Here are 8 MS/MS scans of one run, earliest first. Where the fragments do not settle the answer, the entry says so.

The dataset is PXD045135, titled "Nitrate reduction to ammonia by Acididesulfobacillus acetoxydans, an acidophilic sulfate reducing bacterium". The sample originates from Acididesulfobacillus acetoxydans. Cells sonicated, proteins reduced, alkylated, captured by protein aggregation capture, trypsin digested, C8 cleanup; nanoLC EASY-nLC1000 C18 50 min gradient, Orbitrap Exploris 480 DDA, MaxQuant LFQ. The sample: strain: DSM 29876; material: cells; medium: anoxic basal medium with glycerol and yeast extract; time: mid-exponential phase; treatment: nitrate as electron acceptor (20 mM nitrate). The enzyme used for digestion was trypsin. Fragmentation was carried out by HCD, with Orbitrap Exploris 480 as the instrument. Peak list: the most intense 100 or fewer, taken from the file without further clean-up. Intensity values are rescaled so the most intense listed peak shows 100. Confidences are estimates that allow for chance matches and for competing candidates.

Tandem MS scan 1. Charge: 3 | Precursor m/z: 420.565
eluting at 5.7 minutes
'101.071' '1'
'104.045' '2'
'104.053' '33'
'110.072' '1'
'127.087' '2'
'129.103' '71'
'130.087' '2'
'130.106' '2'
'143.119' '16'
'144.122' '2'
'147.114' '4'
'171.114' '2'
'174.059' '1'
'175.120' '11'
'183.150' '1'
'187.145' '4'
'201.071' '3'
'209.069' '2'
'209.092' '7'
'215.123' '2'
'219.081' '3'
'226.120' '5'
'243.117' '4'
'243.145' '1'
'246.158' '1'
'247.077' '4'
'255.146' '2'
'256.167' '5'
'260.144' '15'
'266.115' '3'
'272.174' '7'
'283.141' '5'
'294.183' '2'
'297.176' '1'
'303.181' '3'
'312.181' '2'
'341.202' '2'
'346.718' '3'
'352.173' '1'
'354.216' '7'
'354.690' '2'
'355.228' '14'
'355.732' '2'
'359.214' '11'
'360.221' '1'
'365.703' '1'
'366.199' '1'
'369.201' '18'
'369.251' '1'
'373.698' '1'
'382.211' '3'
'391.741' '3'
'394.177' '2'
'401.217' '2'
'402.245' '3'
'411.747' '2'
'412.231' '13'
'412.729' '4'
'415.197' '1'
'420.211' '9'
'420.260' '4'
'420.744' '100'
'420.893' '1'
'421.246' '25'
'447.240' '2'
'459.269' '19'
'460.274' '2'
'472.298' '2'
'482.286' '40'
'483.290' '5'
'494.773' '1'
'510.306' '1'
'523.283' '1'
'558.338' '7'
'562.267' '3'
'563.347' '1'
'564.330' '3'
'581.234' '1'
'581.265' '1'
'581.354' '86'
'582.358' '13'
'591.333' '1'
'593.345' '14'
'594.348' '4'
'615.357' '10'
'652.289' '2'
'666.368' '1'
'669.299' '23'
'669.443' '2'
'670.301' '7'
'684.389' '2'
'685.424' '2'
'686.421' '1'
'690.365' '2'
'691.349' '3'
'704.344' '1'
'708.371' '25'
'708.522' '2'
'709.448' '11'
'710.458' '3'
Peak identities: -
Call: not identified
Some peaks fit a peptide that may have been co-isolated: MKVLGHR/2 at m/z 420.75, with y1+ 175.120, b2+ 260.144, b3+ 359.214, y3+ 369.201, b4+ 472.298, y4+ 482.286, y5+ 581.354, y6+ 709.448

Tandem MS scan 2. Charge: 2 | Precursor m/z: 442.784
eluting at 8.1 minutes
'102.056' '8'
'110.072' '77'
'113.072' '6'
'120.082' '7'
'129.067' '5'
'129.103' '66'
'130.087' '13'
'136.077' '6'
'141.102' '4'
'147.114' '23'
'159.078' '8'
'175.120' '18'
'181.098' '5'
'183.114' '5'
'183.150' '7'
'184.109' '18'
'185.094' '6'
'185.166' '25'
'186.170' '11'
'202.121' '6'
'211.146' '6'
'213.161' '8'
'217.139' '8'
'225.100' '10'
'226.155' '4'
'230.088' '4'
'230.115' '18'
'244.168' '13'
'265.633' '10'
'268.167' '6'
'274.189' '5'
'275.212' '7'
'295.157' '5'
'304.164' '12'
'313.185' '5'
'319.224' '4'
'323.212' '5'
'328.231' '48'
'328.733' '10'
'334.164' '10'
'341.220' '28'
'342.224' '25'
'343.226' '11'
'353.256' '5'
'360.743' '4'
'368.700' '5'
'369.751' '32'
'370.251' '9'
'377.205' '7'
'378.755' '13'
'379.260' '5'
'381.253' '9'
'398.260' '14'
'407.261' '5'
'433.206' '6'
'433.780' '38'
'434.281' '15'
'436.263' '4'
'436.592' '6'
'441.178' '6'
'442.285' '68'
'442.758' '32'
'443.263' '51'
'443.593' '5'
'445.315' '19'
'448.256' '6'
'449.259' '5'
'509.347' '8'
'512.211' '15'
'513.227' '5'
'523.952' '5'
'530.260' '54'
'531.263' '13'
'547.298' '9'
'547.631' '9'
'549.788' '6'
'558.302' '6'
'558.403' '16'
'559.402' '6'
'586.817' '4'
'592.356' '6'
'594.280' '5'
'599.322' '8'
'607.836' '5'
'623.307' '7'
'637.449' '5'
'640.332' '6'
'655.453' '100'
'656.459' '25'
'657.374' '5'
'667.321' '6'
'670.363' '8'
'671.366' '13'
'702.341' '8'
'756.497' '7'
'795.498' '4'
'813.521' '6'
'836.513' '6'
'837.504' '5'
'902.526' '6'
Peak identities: -
Call: no reliable match

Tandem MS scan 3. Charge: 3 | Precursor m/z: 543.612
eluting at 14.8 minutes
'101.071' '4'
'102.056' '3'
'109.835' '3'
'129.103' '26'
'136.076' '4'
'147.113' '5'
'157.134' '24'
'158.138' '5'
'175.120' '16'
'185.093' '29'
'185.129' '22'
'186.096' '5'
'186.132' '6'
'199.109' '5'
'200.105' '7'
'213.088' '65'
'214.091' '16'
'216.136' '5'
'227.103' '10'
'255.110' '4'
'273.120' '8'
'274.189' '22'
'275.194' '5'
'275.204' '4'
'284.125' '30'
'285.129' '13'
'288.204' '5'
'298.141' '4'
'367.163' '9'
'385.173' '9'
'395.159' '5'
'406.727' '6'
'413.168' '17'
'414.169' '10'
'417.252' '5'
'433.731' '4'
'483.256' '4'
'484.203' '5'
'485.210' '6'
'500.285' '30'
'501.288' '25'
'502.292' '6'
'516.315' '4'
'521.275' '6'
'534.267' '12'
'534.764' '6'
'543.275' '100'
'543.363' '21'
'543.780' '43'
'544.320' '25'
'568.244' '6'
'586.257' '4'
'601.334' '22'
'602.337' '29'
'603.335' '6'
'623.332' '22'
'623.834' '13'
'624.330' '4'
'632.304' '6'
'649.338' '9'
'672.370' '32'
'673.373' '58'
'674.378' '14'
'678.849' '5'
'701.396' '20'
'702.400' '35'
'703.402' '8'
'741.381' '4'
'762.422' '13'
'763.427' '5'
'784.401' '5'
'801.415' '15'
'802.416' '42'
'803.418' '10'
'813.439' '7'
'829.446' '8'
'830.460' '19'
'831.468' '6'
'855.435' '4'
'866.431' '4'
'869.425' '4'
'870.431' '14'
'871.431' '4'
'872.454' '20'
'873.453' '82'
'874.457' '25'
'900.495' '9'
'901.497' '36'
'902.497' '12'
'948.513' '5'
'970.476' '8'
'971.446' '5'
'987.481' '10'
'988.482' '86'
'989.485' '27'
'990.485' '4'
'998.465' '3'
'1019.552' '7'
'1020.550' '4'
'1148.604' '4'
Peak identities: -
Call: unassigned

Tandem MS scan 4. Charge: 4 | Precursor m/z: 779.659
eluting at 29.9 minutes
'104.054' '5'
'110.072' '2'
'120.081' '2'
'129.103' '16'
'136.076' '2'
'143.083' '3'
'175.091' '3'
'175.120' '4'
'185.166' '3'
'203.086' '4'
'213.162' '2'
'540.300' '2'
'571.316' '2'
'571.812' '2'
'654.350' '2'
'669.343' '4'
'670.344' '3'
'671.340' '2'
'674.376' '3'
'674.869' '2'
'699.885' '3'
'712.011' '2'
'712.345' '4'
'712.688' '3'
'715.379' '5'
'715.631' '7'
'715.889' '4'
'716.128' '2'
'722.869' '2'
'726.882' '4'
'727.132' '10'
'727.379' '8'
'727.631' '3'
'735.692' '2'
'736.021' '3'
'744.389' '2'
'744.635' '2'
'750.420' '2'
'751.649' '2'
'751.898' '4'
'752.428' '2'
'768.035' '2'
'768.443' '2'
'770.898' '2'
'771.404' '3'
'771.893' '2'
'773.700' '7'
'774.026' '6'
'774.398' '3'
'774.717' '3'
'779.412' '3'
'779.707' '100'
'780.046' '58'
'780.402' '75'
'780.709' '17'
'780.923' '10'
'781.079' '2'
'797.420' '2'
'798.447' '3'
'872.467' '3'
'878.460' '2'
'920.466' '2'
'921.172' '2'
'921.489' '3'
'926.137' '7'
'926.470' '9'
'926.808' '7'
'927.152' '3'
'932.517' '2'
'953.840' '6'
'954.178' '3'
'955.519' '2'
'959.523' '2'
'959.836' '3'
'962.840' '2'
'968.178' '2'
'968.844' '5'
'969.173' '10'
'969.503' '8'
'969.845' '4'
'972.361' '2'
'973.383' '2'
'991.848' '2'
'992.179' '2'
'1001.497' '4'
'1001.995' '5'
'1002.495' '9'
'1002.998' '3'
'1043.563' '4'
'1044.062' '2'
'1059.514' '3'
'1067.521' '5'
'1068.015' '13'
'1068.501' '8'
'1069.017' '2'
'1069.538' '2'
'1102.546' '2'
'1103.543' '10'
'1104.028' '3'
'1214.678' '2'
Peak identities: -
Call: none found

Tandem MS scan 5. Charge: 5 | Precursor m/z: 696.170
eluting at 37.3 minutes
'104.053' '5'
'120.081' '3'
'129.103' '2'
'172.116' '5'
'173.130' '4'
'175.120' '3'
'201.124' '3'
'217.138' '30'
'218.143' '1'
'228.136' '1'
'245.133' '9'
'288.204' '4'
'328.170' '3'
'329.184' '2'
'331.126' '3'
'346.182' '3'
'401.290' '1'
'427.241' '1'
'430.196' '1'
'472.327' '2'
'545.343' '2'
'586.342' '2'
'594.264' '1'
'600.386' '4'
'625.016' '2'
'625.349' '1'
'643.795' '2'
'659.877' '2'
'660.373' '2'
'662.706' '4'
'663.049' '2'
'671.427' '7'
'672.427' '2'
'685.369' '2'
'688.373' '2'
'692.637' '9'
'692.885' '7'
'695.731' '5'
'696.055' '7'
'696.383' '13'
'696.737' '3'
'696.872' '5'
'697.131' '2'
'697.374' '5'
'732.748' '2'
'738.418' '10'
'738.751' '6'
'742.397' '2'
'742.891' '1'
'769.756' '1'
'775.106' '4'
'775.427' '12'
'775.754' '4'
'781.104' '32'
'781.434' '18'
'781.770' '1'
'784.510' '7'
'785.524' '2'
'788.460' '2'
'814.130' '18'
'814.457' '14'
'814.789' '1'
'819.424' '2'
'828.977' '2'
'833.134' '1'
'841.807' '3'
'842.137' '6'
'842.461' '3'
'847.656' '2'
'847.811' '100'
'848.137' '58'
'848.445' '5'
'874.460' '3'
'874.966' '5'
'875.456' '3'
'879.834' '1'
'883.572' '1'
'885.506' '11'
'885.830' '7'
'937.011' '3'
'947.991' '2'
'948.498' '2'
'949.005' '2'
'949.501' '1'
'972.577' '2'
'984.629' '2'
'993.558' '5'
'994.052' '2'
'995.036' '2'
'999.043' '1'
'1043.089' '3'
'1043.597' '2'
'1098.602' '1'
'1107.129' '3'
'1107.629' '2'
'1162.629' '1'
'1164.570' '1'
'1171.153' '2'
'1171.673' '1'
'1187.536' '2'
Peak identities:
175.120,y1+ +R
288.204,y2+ +I
685.369,y12++
742.397,y13++ +N
874.460,b15++
947.991,b16++ +F
104.053,imm M
120.081,imm F
874.966,b15++ isotope
948.498,b16++ isotope
949.005,b16++ 2nd isotope
949.501,b16++ 3rd isotope
Call: FKDKELDFSRIPAAEFVNTINNPAMKPDIR
Confidence: strong
Share of listed intensity explained: 6%
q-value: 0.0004
Looks chimeric with: TNDVAGDGTTTATVLAQAIIR/3 at m/z 696.71, with b3+ 331.126, y3+ 401.290, b4+ 430.196, y4+ 472.327, y5+ 600.386, y6+ 671.427, y7+ 784.510, y9+ 984.629

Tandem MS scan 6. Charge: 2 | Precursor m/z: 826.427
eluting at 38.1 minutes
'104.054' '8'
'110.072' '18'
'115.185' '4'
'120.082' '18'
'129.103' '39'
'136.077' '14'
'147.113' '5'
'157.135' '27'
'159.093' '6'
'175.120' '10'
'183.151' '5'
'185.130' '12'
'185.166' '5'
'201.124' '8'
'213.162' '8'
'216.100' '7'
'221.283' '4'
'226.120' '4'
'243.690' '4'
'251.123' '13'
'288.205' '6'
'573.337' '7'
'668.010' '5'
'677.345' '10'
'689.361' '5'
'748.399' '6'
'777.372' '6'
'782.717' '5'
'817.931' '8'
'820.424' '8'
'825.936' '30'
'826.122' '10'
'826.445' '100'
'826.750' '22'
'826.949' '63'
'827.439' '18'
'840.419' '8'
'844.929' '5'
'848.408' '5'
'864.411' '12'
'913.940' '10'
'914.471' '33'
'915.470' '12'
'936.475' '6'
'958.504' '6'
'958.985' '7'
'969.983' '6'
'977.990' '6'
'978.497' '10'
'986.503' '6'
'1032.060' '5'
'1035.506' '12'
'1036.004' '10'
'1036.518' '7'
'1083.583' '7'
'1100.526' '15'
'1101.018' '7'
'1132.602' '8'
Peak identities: -
Call: no peptide assigned

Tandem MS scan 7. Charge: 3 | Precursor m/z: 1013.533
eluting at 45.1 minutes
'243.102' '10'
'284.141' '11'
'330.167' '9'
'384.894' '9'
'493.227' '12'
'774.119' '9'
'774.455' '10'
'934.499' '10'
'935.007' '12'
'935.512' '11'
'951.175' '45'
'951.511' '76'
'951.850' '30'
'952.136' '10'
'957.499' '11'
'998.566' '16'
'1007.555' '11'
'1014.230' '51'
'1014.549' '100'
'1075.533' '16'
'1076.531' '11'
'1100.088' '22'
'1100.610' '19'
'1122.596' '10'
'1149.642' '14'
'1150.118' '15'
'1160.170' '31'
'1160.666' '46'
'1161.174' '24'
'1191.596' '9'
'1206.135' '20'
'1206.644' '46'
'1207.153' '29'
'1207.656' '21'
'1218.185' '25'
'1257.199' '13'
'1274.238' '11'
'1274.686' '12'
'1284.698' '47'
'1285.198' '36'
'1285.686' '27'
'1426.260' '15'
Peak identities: -
Call: none found

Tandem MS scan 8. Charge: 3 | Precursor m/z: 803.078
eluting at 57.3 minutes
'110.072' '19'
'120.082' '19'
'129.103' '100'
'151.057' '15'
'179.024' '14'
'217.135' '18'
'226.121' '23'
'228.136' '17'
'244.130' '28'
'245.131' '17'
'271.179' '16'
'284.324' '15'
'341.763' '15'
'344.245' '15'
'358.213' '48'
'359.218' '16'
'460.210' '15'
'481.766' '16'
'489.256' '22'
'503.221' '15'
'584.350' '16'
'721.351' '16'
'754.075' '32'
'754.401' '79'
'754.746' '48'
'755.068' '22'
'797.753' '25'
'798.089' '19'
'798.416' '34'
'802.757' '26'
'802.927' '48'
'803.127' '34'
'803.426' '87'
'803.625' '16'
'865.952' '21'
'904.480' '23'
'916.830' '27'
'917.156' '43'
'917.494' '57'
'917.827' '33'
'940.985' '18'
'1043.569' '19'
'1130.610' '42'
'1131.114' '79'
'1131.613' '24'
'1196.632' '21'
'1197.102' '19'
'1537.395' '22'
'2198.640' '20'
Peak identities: -
Call: unknown